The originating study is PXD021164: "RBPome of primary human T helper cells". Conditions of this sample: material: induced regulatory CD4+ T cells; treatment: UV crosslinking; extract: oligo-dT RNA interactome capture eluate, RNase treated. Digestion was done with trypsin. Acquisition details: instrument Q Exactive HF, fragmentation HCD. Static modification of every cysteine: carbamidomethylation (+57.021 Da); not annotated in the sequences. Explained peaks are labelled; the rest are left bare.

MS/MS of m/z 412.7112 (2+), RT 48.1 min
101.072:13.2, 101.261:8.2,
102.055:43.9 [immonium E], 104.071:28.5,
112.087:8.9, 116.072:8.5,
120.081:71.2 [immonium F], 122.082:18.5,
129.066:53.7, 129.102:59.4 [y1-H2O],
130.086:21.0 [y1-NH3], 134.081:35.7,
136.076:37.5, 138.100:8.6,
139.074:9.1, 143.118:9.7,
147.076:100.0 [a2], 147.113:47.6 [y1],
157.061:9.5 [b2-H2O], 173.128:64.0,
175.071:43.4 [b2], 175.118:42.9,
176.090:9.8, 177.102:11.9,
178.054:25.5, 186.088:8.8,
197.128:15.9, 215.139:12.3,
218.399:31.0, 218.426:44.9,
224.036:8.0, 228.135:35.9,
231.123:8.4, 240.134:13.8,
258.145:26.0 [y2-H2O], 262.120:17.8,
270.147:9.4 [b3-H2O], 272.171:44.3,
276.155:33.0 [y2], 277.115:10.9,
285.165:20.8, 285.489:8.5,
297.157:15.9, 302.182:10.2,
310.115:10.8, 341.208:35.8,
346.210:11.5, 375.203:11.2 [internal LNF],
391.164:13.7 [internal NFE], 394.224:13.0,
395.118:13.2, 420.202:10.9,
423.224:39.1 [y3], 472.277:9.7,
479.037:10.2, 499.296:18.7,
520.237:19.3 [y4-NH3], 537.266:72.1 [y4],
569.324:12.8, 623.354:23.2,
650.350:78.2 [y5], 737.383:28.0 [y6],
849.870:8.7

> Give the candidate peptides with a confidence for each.
SSLNFEK
How sure: 99%
Other possibilities: n/a